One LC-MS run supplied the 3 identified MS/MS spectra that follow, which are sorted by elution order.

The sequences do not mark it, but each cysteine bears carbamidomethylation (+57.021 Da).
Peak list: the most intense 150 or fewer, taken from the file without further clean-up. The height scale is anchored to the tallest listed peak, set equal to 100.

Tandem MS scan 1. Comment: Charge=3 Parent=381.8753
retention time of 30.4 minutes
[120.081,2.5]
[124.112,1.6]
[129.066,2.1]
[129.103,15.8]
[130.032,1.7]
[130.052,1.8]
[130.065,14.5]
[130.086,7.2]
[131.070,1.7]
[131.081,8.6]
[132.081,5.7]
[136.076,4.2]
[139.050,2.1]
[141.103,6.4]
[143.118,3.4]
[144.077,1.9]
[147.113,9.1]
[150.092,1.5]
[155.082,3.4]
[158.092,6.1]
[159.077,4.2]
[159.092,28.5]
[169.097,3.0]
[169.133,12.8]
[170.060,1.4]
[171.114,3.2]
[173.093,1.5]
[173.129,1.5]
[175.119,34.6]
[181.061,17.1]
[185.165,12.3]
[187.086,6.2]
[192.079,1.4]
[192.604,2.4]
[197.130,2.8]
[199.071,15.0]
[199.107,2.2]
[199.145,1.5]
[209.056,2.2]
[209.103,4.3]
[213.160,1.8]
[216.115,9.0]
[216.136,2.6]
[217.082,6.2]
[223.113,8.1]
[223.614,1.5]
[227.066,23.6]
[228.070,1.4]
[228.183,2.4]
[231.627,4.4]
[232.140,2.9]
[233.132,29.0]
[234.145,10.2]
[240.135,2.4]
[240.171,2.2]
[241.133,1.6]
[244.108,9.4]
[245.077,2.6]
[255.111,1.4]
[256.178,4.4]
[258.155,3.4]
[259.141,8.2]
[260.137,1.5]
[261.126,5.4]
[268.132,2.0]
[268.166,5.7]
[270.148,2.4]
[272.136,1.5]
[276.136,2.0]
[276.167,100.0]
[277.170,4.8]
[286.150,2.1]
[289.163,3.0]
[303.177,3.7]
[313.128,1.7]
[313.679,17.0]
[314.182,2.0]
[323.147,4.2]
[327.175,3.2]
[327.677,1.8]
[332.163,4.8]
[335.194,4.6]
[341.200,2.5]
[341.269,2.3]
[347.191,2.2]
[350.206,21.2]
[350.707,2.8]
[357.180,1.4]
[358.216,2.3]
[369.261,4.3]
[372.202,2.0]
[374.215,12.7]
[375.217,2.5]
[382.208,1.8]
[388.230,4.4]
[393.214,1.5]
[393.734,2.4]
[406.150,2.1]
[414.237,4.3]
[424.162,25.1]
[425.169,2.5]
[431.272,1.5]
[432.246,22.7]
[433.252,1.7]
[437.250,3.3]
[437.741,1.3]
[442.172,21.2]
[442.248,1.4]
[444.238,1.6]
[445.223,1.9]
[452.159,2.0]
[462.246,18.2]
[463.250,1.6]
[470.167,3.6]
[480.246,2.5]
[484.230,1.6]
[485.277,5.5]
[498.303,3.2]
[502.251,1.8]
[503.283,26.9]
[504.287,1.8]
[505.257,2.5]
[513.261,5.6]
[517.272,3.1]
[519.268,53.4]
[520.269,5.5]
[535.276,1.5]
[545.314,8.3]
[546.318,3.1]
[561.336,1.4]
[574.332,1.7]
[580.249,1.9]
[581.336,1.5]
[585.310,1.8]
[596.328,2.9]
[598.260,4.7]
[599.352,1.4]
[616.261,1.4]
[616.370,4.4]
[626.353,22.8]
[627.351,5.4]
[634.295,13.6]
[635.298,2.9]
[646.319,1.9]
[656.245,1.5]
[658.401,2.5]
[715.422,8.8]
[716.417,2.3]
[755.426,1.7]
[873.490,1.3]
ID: RVIEEEVNR, very likely, 90%
Modifications: none
Formula: C47H82N16O17
Protein's organism: Bombyx mori
Matched peaks: 120.081 -> b2-NH3^2+, 158.092 -> y1-NH3, 175.119 -> y1, 228.183 -> a2, 256.178 -> b2, 259.141 -> y4^2+, 272.136 -> y2-NH3, 289.163 -> y2, 341.269 -> a3, 369.261 -> b3, 388.230 -> y3, 498.303 -> b4, 517.272 -> y4, 646.319 -> y5
Another precursor seems to contribute: M(+15.99)IAPTSK, charge 2, m/z 382.20; its peaks: 147.113 -> y1, 234.145 -> y2, 261.126 -> b2, 332.163 -> b3, 335.194 -> y3, 432.246 -> y4, 503.283 -> y5, 616.370 -> y6

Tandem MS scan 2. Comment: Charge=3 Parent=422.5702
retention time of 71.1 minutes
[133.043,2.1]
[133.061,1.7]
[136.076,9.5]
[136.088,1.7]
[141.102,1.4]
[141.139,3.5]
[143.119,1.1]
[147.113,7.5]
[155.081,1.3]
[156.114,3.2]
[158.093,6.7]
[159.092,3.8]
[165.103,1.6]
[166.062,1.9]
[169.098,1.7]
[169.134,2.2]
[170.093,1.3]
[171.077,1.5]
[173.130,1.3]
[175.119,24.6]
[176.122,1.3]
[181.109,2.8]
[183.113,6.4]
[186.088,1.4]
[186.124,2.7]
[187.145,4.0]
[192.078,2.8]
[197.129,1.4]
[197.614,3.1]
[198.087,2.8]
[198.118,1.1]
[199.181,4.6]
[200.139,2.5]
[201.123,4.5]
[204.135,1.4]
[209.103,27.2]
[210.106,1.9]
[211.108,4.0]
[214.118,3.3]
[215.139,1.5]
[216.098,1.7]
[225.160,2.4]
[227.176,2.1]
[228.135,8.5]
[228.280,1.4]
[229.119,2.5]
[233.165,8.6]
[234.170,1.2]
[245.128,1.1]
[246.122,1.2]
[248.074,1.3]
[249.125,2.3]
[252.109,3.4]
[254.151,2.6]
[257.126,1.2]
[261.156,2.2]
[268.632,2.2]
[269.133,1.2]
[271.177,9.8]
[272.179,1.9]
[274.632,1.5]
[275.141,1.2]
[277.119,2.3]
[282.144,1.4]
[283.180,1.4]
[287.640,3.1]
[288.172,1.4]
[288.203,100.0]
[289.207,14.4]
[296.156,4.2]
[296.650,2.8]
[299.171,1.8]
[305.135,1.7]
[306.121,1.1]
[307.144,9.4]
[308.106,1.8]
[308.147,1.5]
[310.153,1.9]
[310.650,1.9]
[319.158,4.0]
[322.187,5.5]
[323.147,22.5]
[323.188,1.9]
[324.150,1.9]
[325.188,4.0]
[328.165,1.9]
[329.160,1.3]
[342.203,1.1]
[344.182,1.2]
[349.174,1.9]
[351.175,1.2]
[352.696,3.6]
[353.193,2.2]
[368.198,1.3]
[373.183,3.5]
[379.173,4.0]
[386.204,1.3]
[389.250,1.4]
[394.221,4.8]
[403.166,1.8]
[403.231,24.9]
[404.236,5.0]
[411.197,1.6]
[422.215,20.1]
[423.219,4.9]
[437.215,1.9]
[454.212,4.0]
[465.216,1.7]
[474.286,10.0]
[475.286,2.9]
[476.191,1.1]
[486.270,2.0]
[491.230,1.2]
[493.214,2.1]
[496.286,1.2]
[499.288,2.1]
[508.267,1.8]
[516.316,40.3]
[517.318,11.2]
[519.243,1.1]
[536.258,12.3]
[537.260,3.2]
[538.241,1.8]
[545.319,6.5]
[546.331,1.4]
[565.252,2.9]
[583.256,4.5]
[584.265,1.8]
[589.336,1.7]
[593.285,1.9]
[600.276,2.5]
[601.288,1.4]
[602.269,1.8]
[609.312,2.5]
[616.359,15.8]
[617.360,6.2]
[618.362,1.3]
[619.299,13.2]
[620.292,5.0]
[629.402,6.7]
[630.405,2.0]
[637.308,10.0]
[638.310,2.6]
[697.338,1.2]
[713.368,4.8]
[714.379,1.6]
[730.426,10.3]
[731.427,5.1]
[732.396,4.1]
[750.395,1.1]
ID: AHNVNTLLDLR, near certain, 99%
Modifications: none
Formula: C54H92N18O17
Matched peaks: 158.093 -> y1-NH3, 175.119 -> y1, 176.122 -> y1 M+1, 181.109 -> a2, 186.124 -> internal NV-CO, 187.145 -> internal TL-CO, 197.129 -> internal TL-H2O, 198.087 -> internal NT-H2O, 199.181 -> internal LL-CO, 201.123 -> internal LD-CO, 209.103 -> b2, 210.106 -> b2 M+1, 214.118 -> internal NV, 215.139 -> internal TL, 216.098 -> internal NT, 227.176 -> internal LL, 229.119 -> internal LD, 252.109 -> internal HN, 268.632 -> b5^2+, 269.133 -> b5^2+ M+1, 271.177 -> y2-NH3, 272.179 -> y2-NH3 M+1, 288.203 -> y2, 289.207 -> y2 M+1, 305.135 -> b3-H2O, 306.121 -> b3-NH3, 310.153 -> b6-H2O^2+, 319.158 -> b6^2+, 323.147 -> b3, 324.150 -> b3 M+1, 342.203 -> internal LLD, 386.204 -> y3-NH3, 403.231 -> y3, 404.236 -> y3 M+1, 499.288 -> y4-NH3, 508.267 -> a5, 516.316 -> y4, 517.318 -> y4 M+1, 536.258 -> b5, 537.260 -> b5 M+1, 609.312 -> a6, 619.299 -> b6-H2O, 629.402 -> y5, 630.405 -> y5 M+1, 637.308 -> b6, 638.310 -> b6 M+1, 750.395 -> b7

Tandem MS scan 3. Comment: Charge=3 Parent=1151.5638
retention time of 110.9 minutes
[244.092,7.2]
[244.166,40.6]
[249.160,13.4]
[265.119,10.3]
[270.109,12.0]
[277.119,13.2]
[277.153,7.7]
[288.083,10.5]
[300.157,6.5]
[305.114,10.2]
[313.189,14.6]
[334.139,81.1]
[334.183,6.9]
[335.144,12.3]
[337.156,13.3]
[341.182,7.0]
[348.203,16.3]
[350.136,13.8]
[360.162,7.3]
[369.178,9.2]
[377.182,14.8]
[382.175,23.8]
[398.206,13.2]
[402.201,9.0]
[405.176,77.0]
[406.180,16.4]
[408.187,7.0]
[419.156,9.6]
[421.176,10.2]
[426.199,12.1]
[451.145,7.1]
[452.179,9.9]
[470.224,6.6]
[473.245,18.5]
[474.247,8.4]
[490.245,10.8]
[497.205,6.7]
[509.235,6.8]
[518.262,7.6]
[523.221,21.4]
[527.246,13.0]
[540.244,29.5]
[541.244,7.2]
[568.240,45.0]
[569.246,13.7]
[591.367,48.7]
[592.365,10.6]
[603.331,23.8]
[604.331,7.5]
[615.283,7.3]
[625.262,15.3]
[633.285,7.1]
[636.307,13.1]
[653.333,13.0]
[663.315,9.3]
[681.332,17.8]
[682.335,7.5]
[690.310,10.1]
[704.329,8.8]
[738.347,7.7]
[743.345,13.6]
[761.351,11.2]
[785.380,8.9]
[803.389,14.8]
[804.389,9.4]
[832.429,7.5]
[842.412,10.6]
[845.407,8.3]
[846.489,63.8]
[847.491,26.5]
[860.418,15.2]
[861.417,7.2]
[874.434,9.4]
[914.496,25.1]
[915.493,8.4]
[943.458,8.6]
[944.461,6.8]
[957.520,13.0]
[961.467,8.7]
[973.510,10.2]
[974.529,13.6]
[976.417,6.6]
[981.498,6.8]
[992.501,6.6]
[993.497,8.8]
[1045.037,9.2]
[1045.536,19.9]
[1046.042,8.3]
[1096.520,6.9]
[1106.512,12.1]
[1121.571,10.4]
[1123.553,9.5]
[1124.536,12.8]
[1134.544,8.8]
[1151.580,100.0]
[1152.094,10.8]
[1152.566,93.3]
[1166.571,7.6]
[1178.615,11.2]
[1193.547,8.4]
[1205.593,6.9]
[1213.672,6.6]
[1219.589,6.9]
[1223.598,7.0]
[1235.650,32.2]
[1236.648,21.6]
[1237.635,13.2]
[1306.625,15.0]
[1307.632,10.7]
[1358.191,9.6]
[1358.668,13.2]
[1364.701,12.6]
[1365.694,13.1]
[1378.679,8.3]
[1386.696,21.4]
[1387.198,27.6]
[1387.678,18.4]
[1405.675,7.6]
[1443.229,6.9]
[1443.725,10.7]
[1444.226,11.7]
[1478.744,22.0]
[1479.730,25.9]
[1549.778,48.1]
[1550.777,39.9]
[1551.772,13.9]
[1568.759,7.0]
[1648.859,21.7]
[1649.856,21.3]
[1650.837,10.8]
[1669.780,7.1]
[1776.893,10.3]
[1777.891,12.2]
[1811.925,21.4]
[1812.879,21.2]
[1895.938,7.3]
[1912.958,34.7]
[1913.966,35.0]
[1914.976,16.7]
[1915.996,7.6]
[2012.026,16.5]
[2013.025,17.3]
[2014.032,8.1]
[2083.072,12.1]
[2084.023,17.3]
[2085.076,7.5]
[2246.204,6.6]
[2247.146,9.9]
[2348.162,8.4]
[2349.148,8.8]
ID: GEFAYIGPDGVTYAVTYVANEGGFQPSAPHIPK, near certain, 99%
Modifications: none
Formula: C160H230N38O48
Protein's organism: Bombyx mori
Matched peaks: 244.092 -> internal NE, 244.166 -> y2, 249.160 -> internal YI-CO, 265.119 -> internal TY, 270.109 -> internal GPD, 277.119 -> internal EF, 277.153 -> internal YI, 334.139 -> b3, 335.144 -> b3 M+1, 348.203 -> internal PHI, 369.178 -> internal PDGV, 377.182 -> a4, 382.175 -> internal FAY, 405.176 -> b4, 406.180 -> b4 M+1, 470.224 -> internal PDGVT, 490.245 -> internal PSAPH, 540.244 -> a5, 541.244 -> a5 M+1, 568.240 -> b5, 569.246 -> b5 M+1, 591.367 -> y5, 592.365 -> y5 M+1, 633.285 -> internal PDGVTY, 653.333 -> a6, 663.315 -> b6-H2O, 681.332 -> b6, 682.335 -> b6 M+1, 738.347 -> b7, 846.489 -> y8, 847.491 -> y8 M+1, 957.520 -> y9-NH3, 974.529 -> y9, 1106.512 -> b11, 1123.553 -> y21^2+, 1178.615 -> y11, 1235.650 -> y12, 1236.648 -> y12 M+1, 1358.191 -> y26^2+, 1364.701 -> y13, 1365.694 -> y13 M+1, 1386.696 -> y27^2+, 1387.198 -> y27^2+ M+1, 1443.229 -> y28^2+, 1443.725 -> y28^2+ M+1, 1444.226 -> y28^2+ M+2, 1478.744 -> y14, 1549.778 -> y15, 1550.777 -> y15 M+1, 1551.772 -> y15 M+2, 1648.859 -> y16, 1649.856 -> y16 M+1, 1811.925 -> y17, 1895.938 -> y18-NH3, 1912.958 -> y18, 1913.966 -> y18 M+1, 1914.976 -> y18 M+2, 2012.026 -> y19, 2013.025 -> y19 M+1, 2014.032 -> y19 M+2, 2083.072 -> y20

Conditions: The analysed material came from Bombyx mori. Recorded for this sample: material: whole animal; time: egg, freshly laid (white); stage: egg. Protease: trypsin. Instrument used: Orbitrap Exploris 480. Fragmentation used: HCD.